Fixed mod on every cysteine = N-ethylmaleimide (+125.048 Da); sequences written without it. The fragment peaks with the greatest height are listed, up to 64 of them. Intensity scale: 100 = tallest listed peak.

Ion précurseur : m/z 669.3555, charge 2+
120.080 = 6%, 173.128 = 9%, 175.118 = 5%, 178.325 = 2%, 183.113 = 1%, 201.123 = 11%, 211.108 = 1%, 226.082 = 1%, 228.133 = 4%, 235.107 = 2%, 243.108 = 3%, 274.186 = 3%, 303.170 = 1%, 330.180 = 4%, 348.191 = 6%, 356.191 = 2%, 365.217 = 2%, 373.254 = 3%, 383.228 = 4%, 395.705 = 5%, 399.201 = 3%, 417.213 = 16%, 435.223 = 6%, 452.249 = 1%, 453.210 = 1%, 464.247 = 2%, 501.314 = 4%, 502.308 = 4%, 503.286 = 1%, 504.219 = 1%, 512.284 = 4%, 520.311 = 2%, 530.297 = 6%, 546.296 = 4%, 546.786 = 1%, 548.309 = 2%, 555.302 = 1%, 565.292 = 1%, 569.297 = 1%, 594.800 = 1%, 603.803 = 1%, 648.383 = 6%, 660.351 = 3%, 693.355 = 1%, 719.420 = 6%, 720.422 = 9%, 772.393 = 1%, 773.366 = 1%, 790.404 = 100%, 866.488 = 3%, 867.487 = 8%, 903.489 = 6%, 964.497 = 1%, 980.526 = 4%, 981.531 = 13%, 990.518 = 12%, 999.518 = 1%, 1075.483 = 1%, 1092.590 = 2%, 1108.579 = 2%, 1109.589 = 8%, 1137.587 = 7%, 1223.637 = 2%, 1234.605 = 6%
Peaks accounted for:
y1+: 175.118
y4+: 464.247
y5+: 565.292
y6+: 693.355
y7+: 790.404
y7++: 395.705
y8+: 903.489
y8++: 452.249
y9+: 990.518
y10+: 1137.587
y10++: 569.297
b2+: 201.123
b3+: 348.191
b4+: 435.223
b5+: 548.309
y7-H2O+: 772.393
b2-H2O+: 183.113
b3-H2O+: 330.180
b4-H2O+: 417.213
b5-H2O+: 530.297
a2+: 173.128
a5+: 520.311
parent-H2O++: 660.351
int(FS): 235.107
F immonium: 120.080
Best hit: SLFSIPQTTTSR, probability 0.99
Mods: none
Formula: C58H96N16O20
Calculated monoisotopic mass: 1336.6987 Da
Error: -1.7 ppm
Intensity explained: 63%
Bond coverage: 8 of 11
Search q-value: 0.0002
Neutral mass: 1336.696 Da
Peptide ends: one end was not made by the enzyme

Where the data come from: The study covers Yarrowia lipolytica and Rhodotorula toruloides. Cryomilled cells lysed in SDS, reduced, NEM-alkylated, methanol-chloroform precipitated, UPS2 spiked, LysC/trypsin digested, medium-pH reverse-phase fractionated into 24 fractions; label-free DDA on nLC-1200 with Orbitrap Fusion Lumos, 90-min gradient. Recorded for this sample: strain: IFO0880; material: cells; method: label-free data-dependent acquisition, Orbitrap Fusion Lumos. Protein cleavage by trypsin. The data were collected using HCD fragmentation.